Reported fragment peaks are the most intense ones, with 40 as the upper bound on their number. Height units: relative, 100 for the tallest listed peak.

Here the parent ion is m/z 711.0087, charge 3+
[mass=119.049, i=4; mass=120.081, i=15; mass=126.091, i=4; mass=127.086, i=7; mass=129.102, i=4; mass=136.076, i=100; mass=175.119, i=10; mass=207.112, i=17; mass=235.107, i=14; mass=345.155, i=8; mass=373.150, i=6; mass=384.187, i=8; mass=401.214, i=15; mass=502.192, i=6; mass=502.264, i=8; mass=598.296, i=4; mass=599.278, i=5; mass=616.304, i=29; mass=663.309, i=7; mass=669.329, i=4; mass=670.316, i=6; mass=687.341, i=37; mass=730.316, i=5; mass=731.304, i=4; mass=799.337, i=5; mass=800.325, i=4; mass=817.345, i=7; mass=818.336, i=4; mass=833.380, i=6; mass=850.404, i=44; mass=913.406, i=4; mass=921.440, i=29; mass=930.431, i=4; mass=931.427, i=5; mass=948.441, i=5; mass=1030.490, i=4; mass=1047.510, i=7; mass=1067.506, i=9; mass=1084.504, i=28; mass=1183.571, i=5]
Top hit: EGGFEGK(carb)SLVYAYANTPER
Estimated probability: 0.90
Chemical formula: C94H139N25O32 | Calculated mass: 2130.0018 Da | Precursor error: +1.2 ppm | Cleavages seen: 9 of 18 | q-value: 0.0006 | From protein: BldKB, putative ABC transport system lipoprotein (bldKB, Q93IU2) | Taxon: Streptomyces coelicolor
Labelled peaks:
  120.081 imm. F
  136.076 imm. Y
  175.119 y1
  207.112 internal YA-CO
  235.107 internal YA
  373.150 b4-H2O
  384.187 y3-NH3
  401.214 y3
  502.192 b5-H2O
  502.264 y4
  598.296 y5-H2O
  599.278 y5-NH3
  616.304 y5
  669.329 y6-H2O
  670.316 y6-NH3
  687.341 y6
  730.316 b7-H2O
  731.304 b7-NH3
  817.345 b8-H2O
  818.336 b8-NH3
  833.380 y7-NH3
  850.404 y7
  921.440 y8
  930.431 b9-H2O
  948.441 b9
  1030.490 b10-NH3
  1047.510 b10
  1084.504 y9
  1183.571 y10

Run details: In terms of species, the sample is from Streptomyces coelicolor. The sample: strain: M145; material: mycelium cells; medium: TSB with 50 mM glucose; time: log phase, 2 days. Cleavage enzyme: trypsin. Peptides were fragmented with HCD and the spectra were recorded on Q Exactive HF-X.